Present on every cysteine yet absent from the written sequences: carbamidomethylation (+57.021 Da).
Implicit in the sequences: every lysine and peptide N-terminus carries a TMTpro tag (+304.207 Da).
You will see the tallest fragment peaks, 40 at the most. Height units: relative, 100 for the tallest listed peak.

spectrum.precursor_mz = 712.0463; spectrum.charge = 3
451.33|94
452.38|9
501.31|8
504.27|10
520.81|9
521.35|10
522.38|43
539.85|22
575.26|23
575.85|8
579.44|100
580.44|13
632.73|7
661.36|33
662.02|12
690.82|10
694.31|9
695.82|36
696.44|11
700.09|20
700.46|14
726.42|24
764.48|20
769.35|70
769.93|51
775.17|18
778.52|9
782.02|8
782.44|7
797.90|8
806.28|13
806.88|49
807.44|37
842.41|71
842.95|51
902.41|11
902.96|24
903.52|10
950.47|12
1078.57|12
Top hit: MTVQWGAADGSFGAK
Match confidence: almost certain, 99%
Not ruled out: none found
Modifications: only the fixed ones
Monoisotopic mass: 2133.1174 Da
Error: -0.2 ppm
Explained intensity: 66%
Bond coverage: 10 of 14
Order not shown by the fragments: M1-Q4, G6-A7
What each peak is: 451.33: y1, 522.38: y2, 579.44: y3, 726.42: y4, 764.48: b4, 950.47: b5, 1078.57: b7, 539.85: b7++, 575.26: b8++, 632.73: b9++, 661.36: b10++, 778.52: b12++, 806.88: b13++, 842.41: b14++, 695.82: b11-H2O++, 769.35: b12-H2O++, 797.90: b13-H2O++, 504.27: y2-H2O or b6++, 452.38: y1 M+1, 580.44: y3 M+1

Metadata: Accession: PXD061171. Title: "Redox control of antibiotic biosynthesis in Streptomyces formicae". The sample comes from Streptomyces formicae. Protein digestion was performed with trypsin. Instrument used: Orbitrap Eclipse. Fragmentation used: CID. Fragment m/z values are accurate only to about 0.5.